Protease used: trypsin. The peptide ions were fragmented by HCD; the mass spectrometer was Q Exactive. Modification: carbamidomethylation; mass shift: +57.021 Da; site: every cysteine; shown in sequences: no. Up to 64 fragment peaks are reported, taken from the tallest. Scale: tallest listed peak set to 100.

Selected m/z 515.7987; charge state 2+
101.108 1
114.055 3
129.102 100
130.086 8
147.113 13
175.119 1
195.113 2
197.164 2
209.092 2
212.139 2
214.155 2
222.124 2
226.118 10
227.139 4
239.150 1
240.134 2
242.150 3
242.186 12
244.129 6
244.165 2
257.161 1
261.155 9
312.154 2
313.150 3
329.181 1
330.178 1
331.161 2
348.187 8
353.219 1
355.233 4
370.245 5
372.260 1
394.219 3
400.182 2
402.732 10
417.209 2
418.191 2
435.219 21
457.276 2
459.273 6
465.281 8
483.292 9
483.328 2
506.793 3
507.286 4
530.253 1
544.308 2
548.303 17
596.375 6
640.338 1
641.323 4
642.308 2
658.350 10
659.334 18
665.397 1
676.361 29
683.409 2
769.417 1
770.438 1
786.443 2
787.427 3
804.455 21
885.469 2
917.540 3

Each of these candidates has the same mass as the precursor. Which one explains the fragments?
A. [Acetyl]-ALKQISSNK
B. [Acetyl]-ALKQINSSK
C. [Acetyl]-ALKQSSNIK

Pick A, [Acetyl]-ALKQISSNK. How many b and y ions match? 18 for A, 14 for B and 13 for C.

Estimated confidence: confident
Annotation:
- 129.102: y1-H2O
- 676.361: y6
- 804.455: y7
- 435.219: y4
- 659.334: y6-NH3
- 548.303: y5
- 147.113: y1
- 242.186: LK internal
- 402.732: y7^2
- 658.350: y6-H2O
- 483.292: b4
- 261.155: y2
- 348.187: y3
- 465.281: b4-H2O
- 130.086: y1-NH3
- 596.375: b5
- 459.273: y8^2
- 244.129: y2-NH3
- 370.245: LKQ internal
- 355.233: b3
- 507.286: p-NH3^2
- 227.139: b2
- 917.540: y8
- 506.793: p-H2O^2
- 242.150: b4^2
- 394.219: y7-NH3^2
- 787.427: y7-NH3
- 114.055: b1
- 457.276: KQIS internal
- 786.443: y7-H2O
- 417.209: y4-H2O
- 331.161: y3-NH3
- 683.409: b6
- 418.191: y4-NH3
- 483.328: LKQI internal
- 665.397: b6-H2O
- 257.161: KQ internal
- 329.181: QIS internal
- 770.438: b7
- 101.108: imm. K
- 330.178: y3-H2O